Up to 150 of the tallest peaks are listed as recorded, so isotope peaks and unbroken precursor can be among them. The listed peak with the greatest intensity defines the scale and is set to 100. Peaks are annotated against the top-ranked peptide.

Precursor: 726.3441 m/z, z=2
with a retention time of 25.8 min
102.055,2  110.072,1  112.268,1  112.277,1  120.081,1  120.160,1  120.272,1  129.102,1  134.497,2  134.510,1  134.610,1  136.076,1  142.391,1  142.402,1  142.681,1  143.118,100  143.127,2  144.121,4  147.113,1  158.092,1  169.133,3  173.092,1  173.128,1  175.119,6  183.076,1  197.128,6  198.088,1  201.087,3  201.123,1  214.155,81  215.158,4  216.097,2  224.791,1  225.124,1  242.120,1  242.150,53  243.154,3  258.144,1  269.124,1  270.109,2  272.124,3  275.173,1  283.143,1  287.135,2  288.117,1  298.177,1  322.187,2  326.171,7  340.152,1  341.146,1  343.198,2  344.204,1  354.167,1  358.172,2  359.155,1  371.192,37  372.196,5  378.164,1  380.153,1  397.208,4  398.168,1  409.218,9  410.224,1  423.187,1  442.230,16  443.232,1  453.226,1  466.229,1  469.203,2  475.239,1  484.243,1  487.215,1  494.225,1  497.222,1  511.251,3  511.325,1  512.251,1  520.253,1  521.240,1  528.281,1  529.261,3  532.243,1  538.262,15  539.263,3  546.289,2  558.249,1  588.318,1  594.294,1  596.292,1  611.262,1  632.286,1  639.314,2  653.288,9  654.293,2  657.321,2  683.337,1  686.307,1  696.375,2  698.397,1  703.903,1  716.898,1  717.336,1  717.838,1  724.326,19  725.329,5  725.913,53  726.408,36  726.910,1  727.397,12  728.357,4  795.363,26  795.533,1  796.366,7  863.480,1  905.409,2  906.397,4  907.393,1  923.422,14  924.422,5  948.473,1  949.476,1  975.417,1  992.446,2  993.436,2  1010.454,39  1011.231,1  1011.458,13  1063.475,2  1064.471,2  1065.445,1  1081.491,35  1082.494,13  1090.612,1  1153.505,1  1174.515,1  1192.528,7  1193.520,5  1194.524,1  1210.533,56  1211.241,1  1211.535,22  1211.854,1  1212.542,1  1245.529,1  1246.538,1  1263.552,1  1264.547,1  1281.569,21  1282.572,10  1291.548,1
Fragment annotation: y1 +R (175.119), y2 +F (322.187), y3 +S (409.218), y4 +E (538.262), y5 +D (653.288), y6 +A (724.326), y7 +A (795.363), y8 +Q (923.422), y9 +S (1010.454), y10 +A (1081.491), y11 +E (1210.533), y12 +A (1281.569), b2 +[Carbamidomethyl]-LA (242.150), b3 +E (371.192), b4 +A (442.230), b5 +S (529.261), b6 +Q (657.321), b7 +A (728.357), y1-NH3 (158.092), y4-H2O (520.253), y4-NH3 (521.240), y8-H2O (905.409), y8-NH3 (906.397), y9-H2O (992.446), y9-NH3^2+ (497.222), y10-H2O (1063.475), y10-NH3 (1064.471), y10-H2O^2+ (532.243), y11-H2O (1192.528), y12-H2O (1263.552), y12-H2O^2+ (632.286), b5-H2O (511.251), b6-H2O (639.314), a1 (143.118), a2 (214.155), a3 (343.198), parent-H2O^2+ (717.336), int(AE-CO) (173.092), int(AE-H2O) (183.076), int(SQ-H2O) (198.088), int(AE) (201.087), int(SQ) (216.097), int(ASQ-H2O) (269.124), int(EAS-H2O) (270.109), int(AEA) (272.124), int(ASQ) (287.135), int(EAS) (288.117), int(ASQA) (358.172), int(AEAS) (359.155), E immonium (102.055), F immonium (120.081), a1 13C (144.121), a2 13C (215.158), b2 13C (243.154), a3 13C (344.204), b3 13C (372.196), y3 13C (410.224), b4 13C (443.232), b5-H2O 13C (512.251), y4 13C (539.263), y5 13C (654.293), parent-H2O^2+ 13C (717.838), y6 13C (725.329), y7 13C (796.366), y8-NH3 13C (907.393), y8 13C (924.422), y9 13C (1011.458), y10 13C (1082.494), y11 13C (1211.535), y11 13C2 (1212.542), y12-H2O 13C (1264.547), y12 13C (1282.572)
Suggested sequence: [Carbamidomethyl]-LAEASQAADESFR
How sure: high, 85%
Other possibilities: another sequence or form [very low, 15%]
Modified residues: carbamidomethylation on the N-terminus
Chemical formula: C60H94N18O24
Calculated mass: 1450.6688 Da
Matched intensity: 80%
Backbone bonds with an ion: 12 of 12
Protein: Tropomyosin (PSYICH_LOCUS13360, A0A9P0GJV2)
Location: 113-125
Species: Psylliodes chrysocephalus
Precursor neutral mass: 1450.674 Da
Order not fixed by the main ion series: none

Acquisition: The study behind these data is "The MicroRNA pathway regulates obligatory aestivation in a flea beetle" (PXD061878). The material is from Psylliodes chrysocephalus. Recorded for this sample: material: whole body, adult females (pool of 4). enzyme=trypsin. The mass spectrometer used was Q Exactive, with HCD as the fragmentation method.